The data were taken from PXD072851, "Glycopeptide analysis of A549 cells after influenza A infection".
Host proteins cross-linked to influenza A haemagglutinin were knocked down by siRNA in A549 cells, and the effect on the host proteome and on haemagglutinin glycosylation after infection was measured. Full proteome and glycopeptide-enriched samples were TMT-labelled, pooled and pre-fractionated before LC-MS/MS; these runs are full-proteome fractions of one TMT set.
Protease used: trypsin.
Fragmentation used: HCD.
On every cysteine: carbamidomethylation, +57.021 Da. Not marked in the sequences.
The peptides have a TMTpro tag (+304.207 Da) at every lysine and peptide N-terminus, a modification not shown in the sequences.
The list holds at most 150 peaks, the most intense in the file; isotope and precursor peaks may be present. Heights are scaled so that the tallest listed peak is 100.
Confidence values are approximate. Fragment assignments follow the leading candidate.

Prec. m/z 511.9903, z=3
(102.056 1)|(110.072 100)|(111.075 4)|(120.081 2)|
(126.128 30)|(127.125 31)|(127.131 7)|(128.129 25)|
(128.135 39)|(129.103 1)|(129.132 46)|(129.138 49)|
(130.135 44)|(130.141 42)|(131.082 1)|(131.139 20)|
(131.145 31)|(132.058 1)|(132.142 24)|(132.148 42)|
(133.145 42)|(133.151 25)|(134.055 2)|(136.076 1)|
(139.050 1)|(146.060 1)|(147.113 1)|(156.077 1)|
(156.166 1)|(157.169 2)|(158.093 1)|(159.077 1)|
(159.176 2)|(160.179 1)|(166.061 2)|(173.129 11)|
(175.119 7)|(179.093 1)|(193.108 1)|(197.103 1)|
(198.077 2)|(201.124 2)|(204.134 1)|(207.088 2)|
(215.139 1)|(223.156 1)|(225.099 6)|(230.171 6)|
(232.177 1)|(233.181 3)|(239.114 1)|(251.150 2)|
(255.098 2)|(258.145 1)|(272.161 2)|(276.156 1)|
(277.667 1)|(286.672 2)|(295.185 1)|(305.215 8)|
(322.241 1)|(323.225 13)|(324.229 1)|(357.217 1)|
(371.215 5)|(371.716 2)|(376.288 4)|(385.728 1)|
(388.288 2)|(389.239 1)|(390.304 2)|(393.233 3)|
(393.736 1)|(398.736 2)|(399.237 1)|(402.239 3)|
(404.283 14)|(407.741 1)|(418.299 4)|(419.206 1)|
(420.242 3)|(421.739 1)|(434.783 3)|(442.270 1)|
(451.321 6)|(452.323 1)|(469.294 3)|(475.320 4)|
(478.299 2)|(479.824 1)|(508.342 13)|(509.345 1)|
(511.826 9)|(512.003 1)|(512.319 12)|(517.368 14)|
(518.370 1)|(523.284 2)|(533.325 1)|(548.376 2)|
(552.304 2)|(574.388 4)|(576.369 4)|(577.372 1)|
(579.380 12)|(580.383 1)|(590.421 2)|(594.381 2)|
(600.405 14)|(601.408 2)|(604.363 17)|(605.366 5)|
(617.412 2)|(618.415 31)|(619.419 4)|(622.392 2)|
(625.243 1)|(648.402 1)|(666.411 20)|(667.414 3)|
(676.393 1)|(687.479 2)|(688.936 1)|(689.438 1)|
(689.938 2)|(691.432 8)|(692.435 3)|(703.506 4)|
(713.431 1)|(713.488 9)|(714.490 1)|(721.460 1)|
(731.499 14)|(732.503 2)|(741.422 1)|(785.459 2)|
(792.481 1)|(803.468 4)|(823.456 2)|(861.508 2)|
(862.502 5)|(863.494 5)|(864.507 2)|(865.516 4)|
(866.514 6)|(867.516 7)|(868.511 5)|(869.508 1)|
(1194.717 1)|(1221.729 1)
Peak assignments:
- y1 +K, 451.321
- y2 +G, 508.342
- y3 +A, 579.380
- y4 +S, 666.411
- y5 +H, 803.468
- y5^2, 402.239
- b1 +V, 404.283
- b2 +L, 517.368
- b3 +T, 618.415
- b4 +I, 731.499
- b5^2 +H, 434.783
- b6^2 +S, 478.299
- y4-H2O, 648.402
- y5-H2O, 785.459
- y5-H2O^2, 393.233
- b3-H2O, 600.405
- b4-H2O, 713.488
- b6-H2O^2, 469.294
- b8-H2O^2, 533.325
- a1, 376.288
- a3, 590.421
- a4, 703.506
- internal-SA-CO, 131.082
- internal-SA, 159.077
- internal-HS-CO, 197.103
- internal-HS-H2O, 207.088
- internal-LT, 215.139
- internal-IH-CO, 223.156
- internal-HS, 225.099
- internal-IH, 251.150
- imm H, 110.072
- tag ion, 305.215
- tag reporter, 126.128
- tag reporter, 127.125
- tag reporter, 127.131
- tag reporter, 128.129
- tag reporter, 128.135
- tag reporter, 129.132
- tag reporter, 129.138
- tag reporter, 130.135
- tag reporter, 130.141
- tag reporter, 131.139
- tag reporter, 131.145
- tag reporter, 132.142
- tag reporter, 132.148
- tag reporter, 133.145
- tag reporter, 133.151
- imm H isotope, 111.075
- y5-H2O^2 isotope, 393.736
- y1 isotope, 452.323
- y2 isotope, 509.345
- b2 isotope, 518.370
- y3 isotope, 580.383
- b3-H2O isotope, 601.408
- b3 isotope, 619.419
- y4 isotope, 667.414
- b4-H2O isotope, 714.490
- b4 isotope, 732.503
Putative peptide: VLTIHSAGK
Certainty: secure
Molecular formula: C57[13C]14H122N14[15N]4O18 | Error: -2.9 ppm | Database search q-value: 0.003 | Taxon: Homo sapiens | Residues whose order the peaks leave open: none